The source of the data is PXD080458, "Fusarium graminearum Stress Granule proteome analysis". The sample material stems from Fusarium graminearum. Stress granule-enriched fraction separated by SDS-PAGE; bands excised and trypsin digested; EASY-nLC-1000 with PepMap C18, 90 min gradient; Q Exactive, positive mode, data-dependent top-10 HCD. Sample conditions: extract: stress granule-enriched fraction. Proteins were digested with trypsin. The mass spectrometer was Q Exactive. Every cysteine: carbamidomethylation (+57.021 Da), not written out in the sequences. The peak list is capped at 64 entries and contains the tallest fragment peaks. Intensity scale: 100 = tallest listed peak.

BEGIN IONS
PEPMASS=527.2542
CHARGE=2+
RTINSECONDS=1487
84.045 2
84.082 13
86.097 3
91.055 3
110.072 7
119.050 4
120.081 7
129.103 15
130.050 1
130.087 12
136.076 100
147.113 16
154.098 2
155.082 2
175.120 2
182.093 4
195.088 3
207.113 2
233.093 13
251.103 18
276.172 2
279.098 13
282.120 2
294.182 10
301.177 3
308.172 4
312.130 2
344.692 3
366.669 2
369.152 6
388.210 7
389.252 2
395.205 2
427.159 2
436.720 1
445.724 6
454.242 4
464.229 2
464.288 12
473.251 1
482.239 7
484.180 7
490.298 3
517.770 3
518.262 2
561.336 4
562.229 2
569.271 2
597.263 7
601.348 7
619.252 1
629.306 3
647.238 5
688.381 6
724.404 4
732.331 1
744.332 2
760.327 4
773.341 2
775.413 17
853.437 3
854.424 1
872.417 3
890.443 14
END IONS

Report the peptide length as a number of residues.
Residue count: 9.

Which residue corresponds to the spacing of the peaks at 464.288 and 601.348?
The match is histidine (H): gap 137.060, residue mass 137.059.

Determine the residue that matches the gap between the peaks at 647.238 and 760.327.
The observed gap, 113.089, agrees with the residue mass of leucine or isoleucine (L/I), 113.084.

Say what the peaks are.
[(84.08, "immonium K-NH3"), (86.10, "immonium L/I"), (110.07, "immonium H"), (120.08, "immonium F"), (129.10, "y_1-H2O"), (130.09, "y_1-NH3"), (136.08, "immonium Y"), (147.11, "y_1"), (195.09, "internal HG"), (251.10, "a_2"), (276.17, "y_2-H2O"), (279.10, "b_2"), (282.12, "internal SHG"), (294.18, "y_2"), (301.18, "y_5++"), (308.17, "internal HGI"), (312.13, "internal SSH"), (344.69, "y_6++"), (369.15, "internal SSHG"), (388.21, "y_7++"), (395.21, "internal SHGI"), (427.16, "internal DSSH"), (436.72, "y_8-H2O++"), (445.72, "y_8++"), (464.29, "y_4"), (601.35, "y_5"), (619.25, "a_6"), (647.24, "b_6"), (688.38, "y_6"), (732.33, "a_7"), (760.33, "b_7"), (775.41, "y_7"), (890.44, "y_8")]

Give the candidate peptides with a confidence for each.
1) YDSSHGIFK | 99%
Likely also present: QAEYATLTR, charge 2, m/z 526.77; its peaks: y_1 175.12, y_3 389.25, y_4 490.30, y_5 561.34, y_6 724.40